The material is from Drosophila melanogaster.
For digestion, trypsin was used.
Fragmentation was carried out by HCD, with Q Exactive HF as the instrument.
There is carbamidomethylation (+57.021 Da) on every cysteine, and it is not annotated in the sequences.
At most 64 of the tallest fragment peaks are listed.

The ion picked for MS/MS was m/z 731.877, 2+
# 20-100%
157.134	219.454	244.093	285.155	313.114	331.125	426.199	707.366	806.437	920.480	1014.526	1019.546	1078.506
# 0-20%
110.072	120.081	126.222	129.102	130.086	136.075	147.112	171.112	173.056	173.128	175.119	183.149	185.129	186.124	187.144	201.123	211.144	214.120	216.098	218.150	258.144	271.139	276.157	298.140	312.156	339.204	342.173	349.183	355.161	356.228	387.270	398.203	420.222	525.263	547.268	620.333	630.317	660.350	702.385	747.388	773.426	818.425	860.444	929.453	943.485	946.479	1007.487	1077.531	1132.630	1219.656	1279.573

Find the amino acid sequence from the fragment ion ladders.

With a charge of 2+, the precursor at m/z 731.877 amounts to 1461.739 Da as a neutral molecule.

y ions read from the C-terminal end; the starting point is water plus a proton (19.018):
y1 175.119: +156.101 = R
y3 349.183: +174.064 = a gap consistent with S + S
y4 420.222: +71.039 = A
y6 620.333: +200.111 = a gap consistent with L/I + S, or T + V
y7 707.366: +87.033 = S
y8 806.437: +99.071 = V
y9 920.480: +114.043 = N
y10 1019.546: +99.066 = V
y11 1132.630: +113.084 = L/I
y12 1219.656: +87.026 = S
What is left from the last y ion to MH+: 243.09 = a gap consistent with D + Q, or E + N, or G + W

b series, reading in from the N-terminus, initial value a proton (1.007):
b2 173.056: +172.049 = a gap consistent with D + G
b3 244.093: +71.037 = A
b4 331.125: +87.032 = S

Combined: [172.049 Da]ASLVNVS[200.111 Da]A[174.064 Da]R. These steps give only the mass of each gap. L stands for leucine or isoleucine, which have the same mass.

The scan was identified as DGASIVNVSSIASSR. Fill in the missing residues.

DG weighs 172.048, for the gap of 172.049.
SI weighs 200.116, for the gap of 200.111.
SS weighs 174.064, for the gap of 174.064.
Peptide mass: 1461.742 Da (calculated).

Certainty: 99%
Peaks accounted for: y10 at 1019.546 | y9 at 920.480 | y7 at 707.366 | b4-18 at 313.114 | b5-18 at 426.199 | b3 at 244.093 | b4 at 331.125 | y8 at 806.437 | y11 at 1132.630 | y6 at 620.333 | b2 at 173.056 | y1 at 175.119 | y3 at 349.183 | y4 at 420.222 | internal-SI at 201.123 | internal-SI-28 at 173.128 | y12 at 1219.656 | internal-VN at 214.120 | a3 at 216.098 | internal-VN-28 at 186.124 | b6-18 at 525.263
Likely co-fragmented peptide: ALDSMQASLEAEAK [z=2] - y1 at 147.112 | b2 at 185.129 | y2 at 218.150 | y5 at 547.268 | y7 at 747.388 | y8 at 818.425 | y9 at 946.479 | y10 at 1077.531